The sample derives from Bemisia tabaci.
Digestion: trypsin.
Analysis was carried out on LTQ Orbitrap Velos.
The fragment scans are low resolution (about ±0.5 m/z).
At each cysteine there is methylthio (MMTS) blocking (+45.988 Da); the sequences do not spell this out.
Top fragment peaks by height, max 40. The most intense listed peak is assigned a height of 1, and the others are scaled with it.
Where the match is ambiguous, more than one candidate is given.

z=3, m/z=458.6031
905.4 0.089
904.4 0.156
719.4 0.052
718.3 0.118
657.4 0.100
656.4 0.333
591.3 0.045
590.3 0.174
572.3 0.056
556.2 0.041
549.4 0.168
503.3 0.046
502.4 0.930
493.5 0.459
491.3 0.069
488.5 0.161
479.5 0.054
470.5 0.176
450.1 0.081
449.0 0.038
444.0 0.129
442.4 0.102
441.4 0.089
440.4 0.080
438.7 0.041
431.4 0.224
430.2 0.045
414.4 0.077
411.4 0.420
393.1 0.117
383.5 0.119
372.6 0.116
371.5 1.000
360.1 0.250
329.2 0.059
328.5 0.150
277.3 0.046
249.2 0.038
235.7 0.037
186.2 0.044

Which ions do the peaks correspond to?
y_3 371.5, y_3^2 186.2, y_4 470.5, y_4^2 235.7, y_5 656.4, y_5^2 328.5, y_6^2 393.1, y_7^2 442.4, y_9^2 549.4, b_2 277.3, b_4 491.3, b_5 590.3, b_6 718.3, b_7 904.4, b_8^2 502.4, b_5-H2O 572.3, b_7-H2O^2 444.0, b_8-H2O^2 493.5, a_2 249.2, b_3-H2O or b_6^2 360.1, y_3+i 372.6, y_5+i 657.4, b_6+i 719.4, b_7+i 905.4

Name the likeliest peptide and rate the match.
#1 LYTLVQWVPVR, probability 0.99

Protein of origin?
Large ribosomal subunit protein eL31 (BEMITA_LOCUS13955, A0A9P0ANR3), residues 100 to 110.

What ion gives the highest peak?
m/z 371.5 represents y_3, namely the last 3 residues (PVR), charge 1+.